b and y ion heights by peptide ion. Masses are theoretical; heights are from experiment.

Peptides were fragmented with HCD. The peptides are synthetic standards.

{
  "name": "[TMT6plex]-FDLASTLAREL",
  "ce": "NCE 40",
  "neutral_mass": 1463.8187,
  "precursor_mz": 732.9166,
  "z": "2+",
  "ions": [[132.1019, 20, "y1"], [261.1445, 20, "y2"], [377.2386, 180, "b1"], [417.2456, 80, "y3"], [488.2827, 70, "y4"], [492.2656, 789, "b2"], [601.3668, 60, "y5"], [602.8480, 110, "b9^2+"], [605.3496, 290, "b3"], [667.3693, 60, "b10^2+"], [676.3867, 999, "b4"], [702.4145, 40, "y6"], [763.4188, 230, "b5"], [789.4465, 90, "y7"], [860.4836, 270, "y8"], [864.4664, 280, "b6"], [973.5677, 509, "y9"], [977.5505, 100, "b7"], [1048.5876, 90, "b8"], [1088.5946, 160, "y10"]]
}

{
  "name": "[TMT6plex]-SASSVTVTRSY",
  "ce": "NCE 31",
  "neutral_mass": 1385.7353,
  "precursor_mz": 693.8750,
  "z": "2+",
  "ions": [[182.0812, 140, "y1"], [269.1132, 160, "y2"], [317.2022, 340, "b1"], [388.2393, 170, "b2"], [475.2714, 150, "b3"], [526.2620, 80, "y4"], [559.8220, 999, "b9^2+"], [562.3034, 260, "b4"], [603.3380, 390, "b10^2+"], [661.3718, 659, "b5"], [726.3781, 240, "y6"], [762.4195, 849, "b6"], [825.4465, 190, "y7"], [861.4879, 410, "b7"], [912.4785, 280, "y8"], [962.5356, 180, "b8"], [999.5106, 400, "y9"], [1070.5476, 519, "y10"]]
}

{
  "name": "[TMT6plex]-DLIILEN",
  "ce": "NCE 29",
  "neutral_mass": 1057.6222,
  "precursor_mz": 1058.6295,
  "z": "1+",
  "ions": [[262.1034, 10, "y2"], [345.1971, 170, "b1"], [458.2812, 410, "b2"], [571.3653, 999, "b3"], [684.4493, 949, "b4"], [797.5334, 519, "b5"], [926.5760, 460, "b6"]]
}

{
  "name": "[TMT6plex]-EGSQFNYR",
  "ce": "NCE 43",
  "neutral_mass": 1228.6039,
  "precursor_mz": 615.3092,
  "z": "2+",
  "ions": [[175.1190, 999, "y1"], [338.1823, 200, "y2"], [359.2128, 310, "b1"], [416.2343, 180, "b2"], [436.2065, 30, "y7^2+"], [452.2252, 100, "y3"], [503.2663, 430, "b3"], [599.2936, 120, "y4"], [631.3249, 929, "b4"], [727.3522, 40, "y5"], [778.3933, 280, "b5"], [814.3842, 50, "y6"], [871.4057, 370, "y7"], [892.4362, 310, "b6"]]
}

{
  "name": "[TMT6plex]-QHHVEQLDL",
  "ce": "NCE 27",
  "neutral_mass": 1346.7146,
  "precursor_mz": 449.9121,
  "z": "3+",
  "ions": [[132.1019, 250, "y1"], [247.1288, 160, "y2"], [316.6769, 120, "b3^2+"], [358.2288, 20, "b1"], [366.2112, 130, "b4^2+"], [430.7325, 300, "b5^2+"], [494.7617, 999, "b6^2+"], [551.3038, 240, "b7^2+"], [608.8173, 839, "b8^2+"], [632.3466, 80, "b3"], [731.4150, 80, "b4"], [860.4576, 30, "b5"]]
}

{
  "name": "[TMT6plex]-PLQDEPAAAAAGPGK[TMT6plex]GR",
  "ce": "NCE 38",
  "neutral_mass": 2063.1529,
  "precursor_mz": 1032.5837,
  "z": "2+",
  "ions": [[175.1190, 210, "y1"], [232.1404, 60, "y2"], [327.2230, 90, "b1"], [440.3070, 390, "b2"], [568.3656, 240, "b3"], [589.3983, 30, "y3"], [626.8698, 50, "y12^2+"], [683.3926, 999, "b4"], [691.3911, 30, "y13^2+"], [743.4725, 180, "y5"], [800.4940, 190, "y6"], [812.4351, 310, "b5"], [871.5311, 130, "y7"], [909.4879, 70, "b6"], [942.5682, 130, "y8"], [945.5279, 20, "b16^2+"], [980.5250, 100, "b7"], [1013.6053, 110, "y9"], [1051.5621, 120, "b8"], [1084.6425, 120, "y10"], [1122.5992, 90, "b9"], [1155.6796, 70, "y11"], [1193.6364, 80, "b10"], [1252.7323, 889, "y12"], [1264.6735, 30, "b11"], [1321.6949, 60, "b12"], [1381.7749, 569, "y13"], [1496.8019, 120, "y14"], [1624.8605, 70, "y15"], [1737.9445, 50, "y16"], [1890.0486, 70, "b16"]]
}

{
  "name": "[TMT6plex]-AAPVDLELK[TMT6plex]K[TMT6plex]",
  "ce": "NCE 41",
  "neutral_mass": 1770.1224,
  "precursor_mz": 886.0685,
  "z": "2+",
  "ions": [[301.2073, 999, "b1"], [372.2444, 689, "b2"], [376.2757, 350, "y1"], [544.8758, 160, "y5^2+"], [683.3926, 579, "b5"], [700.4499, 180, "y8^2+"], [733.5336, 220, "y2"], [735.9684, 150, "y9^2+"], [796.4766, 90, "b6"], [846.6177, 250, "y3"], [925.5192, 100, "b7"], [1038.6033, 60, "b8"], [1088.7444, 270, "y5"], [1203.7712, 70, "y6"], [1399.8925, 350, "y8"], [1470.9296, 70, "y9"]]
}

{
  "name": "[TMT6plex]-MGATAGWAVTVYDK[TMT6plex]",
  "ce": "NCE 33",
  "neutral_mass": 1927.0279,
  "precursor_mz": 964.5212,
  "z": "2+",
  "ions": [[361.2107, 170, "b1"], [376.2757, 999, "y1"], [418.2321, 70, "b2"], [489.2693, 150, "b3"], [491.3027, 100, "y2"], [590.3170, 170, "b4"], [654.3660, 170, "y3"], [661.3541, 140, "b5"], [718.3755, 150, "b6"], [720.3903, 20, "y11^2+"], [753.4344, 80, "y4"], [854.4821, 180, "y5"], [904.4548, 160, "b7"], [953.5505, 100, "y6"], [975.4919, 150, "b8"], [1024.5876, 100, "y7"], [1074.5604, 100, "b9"], [1175.6080, 60, "b10"], [1210.6670, 20, "y8"], [1267.6884, 60, "y9"], [1274.6765, 20, "b11"], [1338.7255, 30, "y10"], [1439.7732, 20, "y11"], [1552.7667, 70, "b13"], [1567.8318, 30, "y13"]]
}

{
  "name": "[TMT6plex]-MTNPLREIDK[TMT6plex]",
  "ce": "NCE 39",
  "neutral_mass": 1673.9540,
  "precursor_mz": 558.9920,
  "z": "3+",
  "ions": [[361.2107, 190, "b1"], [376.2757, 719, "y1"], [445.2689, 40, "y5^2+"], [462.2584, 140, "b2"], [471.7733, 150, "b6^2+"], [491.3027, 460, "y2"], [536.2946, 130, "b7^2+"], [550.3373, 110, "y7^2+"], [576.3013, 999, "b3"], [592.8366, 30, "b8^2+"], [604.3867, 210, "y3"], [607.3588, 40, "y8^2+"], [650.3500, 370, "b9^2+"], [657.8826, 90, "y9^2+"], [673.3541, 30, "b4"], [733.4293, 270, "y4"], [786.4381, 80, "b5"], [942.5392, 30, "b6"]]
}

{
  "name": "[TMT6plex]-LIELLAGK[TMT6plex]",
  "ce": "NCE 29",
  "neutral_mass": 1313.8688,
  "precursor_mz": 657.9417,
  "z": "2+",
  "ions": [[343.2543, 959, "b1"], [376.2757, 210, "y1"], [433.2972, 849, "y2"], [456.3383, 649, "b2"], [504.3343, 999, "y3"], [585.3809, 729, "b3"], [617.4184, 809, "y4"], [698.4650, 799, "b4"], [730.5024, 659, "y5"], [811.5491, 859, "b5"], [859.5450, 719, "y6"], [882.5862, 689, "b6"], [939.6076, 130, "b7"], [972.6291, 869, "y7"]]
}

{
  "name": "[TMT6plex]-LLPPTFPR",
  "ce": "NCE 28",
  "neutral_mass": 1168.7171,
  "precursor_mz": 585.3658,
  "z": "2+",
  "ions": [[175.1190, 90, "y1"], [272.1717, 120, "y2"], [343.2543, 779, "b1"], [357.7003, 30, "y6^2+"], [419.2401, 20, "y3"], [456.3383, 929, "b2"], [520.2878, 20, "y4"], [553.3911, 30, "b3"], [617.3406, 80, "y5"], [714.3933, 999, "y6"], [751.4915, 150, "b5"], [827.4774, 390, "y7"], [898.5599, 200, "b6"]]
}

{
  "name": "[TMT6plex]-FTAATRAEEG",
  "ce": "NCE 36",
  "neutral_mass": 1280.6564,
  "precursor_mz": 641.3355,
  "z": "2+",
  "ions": [[205.0819, 160, "y2"], [334.1245, 50, "y3"], [377.2386, 869, "b1"], [405.1616, 30, "y4"], [439.2583, 839, "b6^2+"], [474.7769, 120, "b7^2+"], [478.2863, 360, "b2"], [539.2982, 859, "b8^2+"], [549.3234, 509, "b3"], [561.2627, 90, "y5"], [603.8195, 849, "b9^2+"], [620.3605, 999, "b4"], [662.3104, 120, "y6"], [721.4082, 320, "b5"], [733.3475, 170, "y7"], [804.3846, 340, "y8"], [905.4323, 759, "y9"]]
}

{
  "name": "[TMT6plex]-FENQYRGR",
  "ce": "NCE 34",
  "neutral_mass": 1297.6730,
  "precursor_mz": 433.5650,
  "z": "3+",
  "ions": [[175.1190, 749, "y1"], [194.6244, 60, "y3^2+"], [232.1404, 649, "y2"], [276.1561, 90, "y4^2+"], [340.1854, 50, "y5^2+"], [377.2386, 799, "b1"], [397.2068, 999, "y6^2+"], [461.7281, 490, "y7^2+"], [506.2812, 899, "b2"], [534.2772, 859, "b6^2+"], [551.3049, 70, "y4"], [620.3242, 490, "b3"], [748.3827, 220, "b4"]]
}

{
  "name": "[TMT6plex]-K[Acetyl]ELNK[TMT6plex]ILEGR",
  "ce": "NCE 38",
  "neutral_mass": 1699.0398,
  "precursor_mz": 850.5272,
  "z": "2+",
  "ions": [[175.1190, 330, "y1"], [232.1404, 999, "y2"], [361.1830, 130, "y3"], [400.2757, 879, "b1"], [472.8082, 50, "y6^2+"], [474.2671, 190, "y4"], [529.3184, 909, "b2"], [557.3552, 340, "b5^2+"], [586.3716, 90, "y8^2+"], [587.3511, 110, "y5"], [613.8973, 240, "b6^2+"], [642.4024, 170, "b3"], [650.8929, 60, "y9^2+"], [670.4393, 180, "b7^2+"], [734.9606, 250, "b8^2+"], [756.4453, 290, "b4"], [763.4713, 160, "b9^2+"], [944.6090, 90, "y6"], [1058.6520, 130, "y7"], [1113.7032, 170, "b5"], [1171.7361, 250, "y8"], [1226.7872, 60, "b6"], [1300.7786, 200, "y9"], [1339.8713, 60, "b7"], [1468.9139, 60, "b8"], [1525.9354, 220, "b9"]]
}